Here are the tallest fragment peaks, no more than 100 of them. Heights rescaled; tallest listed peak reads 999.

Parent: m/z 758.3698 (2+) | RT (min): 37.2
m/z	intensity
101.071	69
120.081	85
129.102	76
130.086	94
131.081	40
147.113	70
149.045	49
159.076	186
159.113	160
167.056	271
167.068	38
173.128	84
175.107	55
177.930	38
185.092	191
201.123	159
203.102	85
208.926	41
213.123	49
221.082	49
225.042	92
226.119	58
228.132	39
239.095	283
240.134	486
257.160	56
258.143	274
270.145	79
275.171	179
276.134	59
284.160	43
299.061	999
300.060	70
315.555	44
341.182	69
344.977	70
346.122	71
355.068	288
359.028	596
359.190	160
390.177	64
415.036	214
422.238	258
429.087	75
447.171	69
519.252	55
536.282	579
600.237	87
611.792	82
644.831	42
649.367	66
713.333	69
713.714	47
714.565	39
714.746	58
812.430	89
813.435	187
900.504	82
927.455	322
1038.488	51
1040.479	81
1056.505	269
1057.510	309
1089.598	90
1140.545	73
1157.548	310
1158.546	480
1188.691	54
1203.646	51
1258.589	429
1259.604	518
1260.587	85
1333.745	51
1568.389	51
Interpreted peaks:
147.11: y(1) +K
275.17: y(2) +Q
422.24: y(3) +F
536.28: y(4) +N
649.37: y(5) +I
812.43: y(6) +Y
927.46: y(7) +D
1056.51: y(8) +E
1157.55: y(9) +T
1258.59: y(10) +T
159.08: b(2) +AS
258.14: b(3) +V
359.19: b(4) +T
129.10: y(1)-18
130.09: y(1)-17
257.16: y(2)-18
519.25: y(4)-17
1038.49: y(8)-18
240.13: b(3)-18
341.18: b(4)-18
131.08: a(2)
346.12: internal TED
390.18: internal NFQ
447.17: internal TTED
101.07: immonium Q
120.08: immonium F
1057.51: y(8) iso1
Sequence: ASVTTEDYINFQK [very high]
Mass error: -0.2 ppm
Matched intensity: 42%
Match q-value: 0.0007
Protein's organism: Clostridioides difficile
Neutral mass: 1514.725 Da

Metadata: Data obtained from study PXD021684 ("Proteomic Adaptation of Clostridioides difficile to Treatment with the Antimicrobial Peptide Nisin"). The sample comes from Clostridioides difficile 630. Conditions of this sample: strain: 630Δerm; genotype: wild type; material: cells; medium: brain heart infusion; treatment: none (control, before nisin); time: 0 min; extract: membrane fraction; method: Q Exactive, top10 DDA. Digestion of the proteins employed trypsin. Fragment ions were generated by HCD.